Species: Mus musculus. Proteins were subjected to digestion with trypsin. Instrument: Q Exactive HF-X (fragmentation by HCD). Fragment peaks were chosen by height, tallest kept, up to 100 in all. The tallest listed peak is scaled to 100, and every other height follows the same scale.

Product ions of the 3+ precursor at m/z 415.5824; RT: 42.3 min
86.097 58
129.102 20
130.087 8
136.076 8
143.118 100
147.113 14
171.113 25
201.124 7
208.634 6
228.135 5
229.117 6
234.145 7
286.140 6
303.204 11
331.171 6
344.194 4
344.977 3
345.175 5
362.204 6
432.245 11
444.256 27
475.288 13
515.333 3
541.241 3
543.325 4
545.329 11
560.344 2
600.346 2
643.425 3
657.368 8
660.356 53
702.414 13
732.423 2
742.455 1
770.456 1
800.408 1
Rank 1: SRSIVGGLLQSK, 99%
Formula: C53H97N17O17 | Monoisotopic mass: 1243.7248 Da | Cleavages seen: 9 of 11 | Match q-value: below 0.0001 | Neutral mass: 1243.725 Da
Ions assigned:
86.097  imm(L/I)
129.102  y1-H2O
130.087  y1-NH3
147.113  y1
228.135  internal-GGL
234.145  y2
331.171  b3
344.194  y3-H2O
345.175  y3-NH3
362.204  y3
444.256  b4
475.288  y4
515.333  a5
543.325  b5
600.346  b6
657.368  b7
702.414  y7
742.455  a8
770.456  b8
Probably co-isolated: GLDIEGVK (2+), giving b2 171.113, b3 286.140, y3 303.204, y4 432.245, y5 545.329, y6 660.356